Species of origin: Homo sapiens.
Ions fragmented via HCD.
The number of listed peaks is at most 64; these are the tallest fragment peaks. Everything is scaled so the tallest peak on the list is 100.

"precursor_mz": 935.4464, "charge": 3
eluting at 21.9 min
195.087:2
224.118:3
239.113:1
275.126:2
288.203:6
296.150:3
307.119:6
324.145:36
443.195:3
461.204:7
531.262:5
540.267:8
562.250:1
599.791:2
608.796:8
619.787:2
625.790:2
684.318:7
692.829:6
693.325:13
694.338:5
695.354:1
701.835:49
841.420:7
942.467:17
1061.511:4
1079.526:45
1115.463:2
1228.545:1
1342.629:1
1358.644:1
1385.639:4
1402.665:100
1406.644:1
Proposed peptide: [Carbamyl]-IITNWDDMEKIWHHTFYNELR
Confidence: very likely
Modifications: carbamylation on the N-terminus
Molecular formula: C128H182N34O36S
Monoisotopic mass: 2803.3177 Da
Cleavages seen: 6 of 20
Observed mass: 2803.317 Da
Residues the ladder does not order: I1-I11, F16-E19, L20-R21
What each peak is:
195.087:2 = ?
224.118:3 = ?
239.113:1 = internal-HT
275.126:2 = internal-HH
288.203:6 = y2
296.150:3 = internal-WH-CO
307.119:6 = ?
324.145:36 = internal-WH
443.195:3 = ?
461.204:7 = internal-WHH
531.262:5 = y8-H2O++
540.267:8 = y8++
562.250:1 = internal-WHHT
599.791:2 = y9-H2O++
608.796:8 = y9++
619.787:2 = ?
625.790:2 = ?
684.318:7 = ?
692.829:6 = b11-H2O++
693.325:13 = b11-NH3++
694.338:5 = ?
695.354:1 = ?
701.835:49 = b11++
841.420:7 = y6
942.467:17 = y7
1061.511:4 = y8-H2O
1079.526:45 = y8
1115.463:2 = ?
1228.545:1 = ?
1342.629:1 = ?
1358.644:1 = ?
1385.639:4 = b11-NH3
1402.665:100 = b11
1406.644:1 = ?